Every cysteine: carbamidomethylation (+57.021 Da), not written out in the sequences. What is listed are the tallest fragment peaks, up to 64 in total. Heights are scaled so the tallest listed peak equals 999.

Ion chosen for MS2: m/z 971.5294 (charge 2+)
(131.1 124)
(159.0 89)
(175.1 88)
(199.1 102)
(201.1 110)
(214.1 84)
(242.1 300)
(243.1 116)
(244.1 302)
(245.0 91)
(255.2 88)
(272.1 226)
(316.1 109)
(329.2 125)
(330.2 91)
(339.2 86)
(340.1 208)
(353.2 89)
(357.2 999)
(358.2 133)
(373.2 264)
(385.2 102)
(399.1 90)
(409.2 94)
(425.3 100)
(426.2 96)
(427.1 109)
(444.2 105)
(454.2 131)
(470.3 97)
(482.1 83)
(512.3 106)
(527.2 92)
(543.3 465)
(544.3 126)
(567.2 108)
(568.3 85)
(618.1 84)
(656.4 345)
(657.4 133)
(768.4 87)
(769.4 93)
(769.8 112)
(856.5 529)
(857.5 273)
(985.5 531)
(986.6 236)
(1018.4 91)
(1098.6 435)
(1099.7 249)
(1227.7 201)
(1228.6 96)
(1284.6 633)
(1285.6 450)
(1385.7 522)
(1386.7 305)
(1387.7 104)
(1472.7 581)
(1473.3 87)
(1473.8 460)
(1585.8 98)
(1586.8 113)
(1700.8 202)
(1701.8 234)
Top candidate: LQDLSTGEIESILGLTPR, near certain
Mods: none
Chemical formula: C84H144N22O30
Intensity explained: 73%
Bonds covered: 15 of 17
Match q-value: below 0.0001
Order not fixed by the main ion series: L1-Q2, G14-L15
Peak annotations:
mz,ion
175.1,y1+
272.1,y2+
373.2,y3+
543.3,y5+
656.4,y6+
769.4,y7+
856.5,y8+
985.5,y9+
1098.6,y10+
1227.7,y11+
1284.6,y12+
1385.7,y13+
1472.7,y14+
1585.8,y15+
1700.8,y16+
242.1,b2+
357.2,b3+
470.3,b4+
255.2,y2-NH3+
339.2,b3-H2O+
340.1,b3-NH3+
214.1,a2+
329.2,a3+
358.2,b3+ iso1
544.3,y5+ iso1
657.4,y6+ iso1
857.5,y8+ iso1
986.6,y9+ iso1
1099.7,y10+ iso1
1228.6,y11+ iso1
1285.6,y12+ iso1
1386.7,y13+ iso1
1586.8,y15+ iso1
1701.8,y16+ iso1

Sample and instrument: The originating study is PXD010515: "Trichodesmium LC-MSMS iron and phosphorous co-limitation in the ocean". This one is from Trichodesmium erythraeum IMS101. The enzyme used for digestion was trypsin. Measurements were performed with Orbitrap Fusion as the instrument. Low-resolution MS/MS; allow 0.5 m/z on fragment masses.